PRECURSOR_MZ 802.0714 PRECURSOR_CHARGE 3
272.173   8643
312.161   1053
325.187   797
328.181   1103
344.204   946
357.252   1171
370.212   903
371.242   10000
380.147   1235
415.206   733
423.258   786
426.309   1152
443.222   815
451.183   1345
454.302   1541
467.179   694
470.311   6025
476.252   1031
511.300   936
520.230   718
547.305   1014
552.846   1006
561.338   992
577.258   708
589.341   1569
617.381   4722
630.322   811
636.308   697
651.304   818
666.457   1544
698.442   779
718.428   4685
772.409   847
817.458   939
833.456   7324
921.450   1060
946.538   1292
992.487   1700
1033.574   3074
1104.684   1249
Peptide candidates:
1. YSQKDWLASYESLDTFVVPR (prob. 99%)
Modified residues: none
Formula: C111H162N26O34
Share of listed intensity explained: 66%
Bonds covered: 10 of 19
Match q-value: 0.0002
Protein match: V-type proton ATPase subunit C (VATC, Q9SCB9)
Organism: Hordeum vulgare
Observed mass: 2403.192 Da
Order taken from the database: Y1-L7, S9-E11, P19-R20
Ion assignments: 272.173: y2, 371.242: y3, 380.147: internal-SYE, 451.183: internal-ASYE, 467.179: internal-SYES, 470.311: y4, 617.381: y5, 718.428: y6, 833.456: y7, 921.450: b7, 946.538: y8, 992.487: b8, 1033.574: y9

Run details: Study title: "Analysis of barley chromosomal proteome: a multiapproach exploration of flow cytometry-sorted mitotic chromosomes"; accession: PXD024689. Organism: Hordeum vulgare. The sample: strain: Morex. Digestion protease: trypsin. The instrument was maXis.